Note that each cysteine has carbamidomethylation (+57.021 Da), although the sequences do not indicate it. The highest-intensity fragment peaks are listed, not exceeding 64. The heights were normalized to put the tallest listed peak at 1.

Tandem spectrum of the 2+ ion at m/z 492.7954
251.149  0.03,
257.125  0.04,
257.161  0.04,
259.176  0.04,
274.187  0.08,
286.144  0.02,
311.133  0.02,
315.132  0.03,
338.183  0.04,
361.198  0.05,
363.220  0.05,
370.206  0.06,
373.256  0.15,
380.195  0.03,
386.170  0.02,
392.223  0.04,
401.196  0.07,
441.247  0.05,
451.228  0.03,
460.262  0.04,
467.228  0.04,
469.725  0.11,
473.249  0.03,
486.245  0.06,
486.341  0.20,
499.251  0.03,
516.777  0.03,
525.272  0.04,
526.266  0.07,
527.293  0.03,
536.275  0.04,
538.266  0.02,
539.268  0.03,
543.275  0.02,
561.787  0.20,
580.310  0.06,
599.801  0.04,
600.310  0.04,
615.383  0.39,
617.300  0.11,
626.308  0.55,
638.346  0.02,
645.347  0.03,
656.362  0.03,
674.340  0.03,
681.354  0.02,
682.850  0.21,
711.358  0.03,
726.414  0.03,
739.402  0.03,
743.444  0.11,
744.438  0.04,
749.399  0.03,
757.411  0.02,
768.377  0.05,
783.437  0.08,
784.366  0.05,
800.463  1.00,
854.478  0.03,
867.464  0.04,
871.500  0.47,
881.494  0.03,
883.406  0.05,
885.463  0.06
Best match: LAGQEIVVR (50%); or LAGQELVVR (50%)
The sequence fits with Ile and with Leu.
Observed mass: 983.576 Da
Assignments (first sequence):
ion	m/z
int AGQ	257.125
y2-NH3	257.161
y2	274.187
int GQE	315.132
y6-H2O^2	363.220
b4	370.206
y3	373.256
int AGQE	386.170
y7-NH3^2	392.223
y4	486.341
b5	499.251
y5	615.383
y6-NH3	726.414
y6	743.444
y7-NH3	783.437
y7	800.463
y8-NH3	854.478
y8	871.500

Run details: The material is from Myxococcus xanthus DK 1622. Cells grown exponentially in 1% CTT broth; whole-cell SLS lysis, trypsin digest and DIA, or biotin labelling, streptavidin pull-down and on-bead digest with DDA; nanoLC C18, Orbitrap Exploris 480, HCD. Protein digestion was performed with trypsin. Which instrument and fragmentation? Orbitrap Exploris 480 and HCD.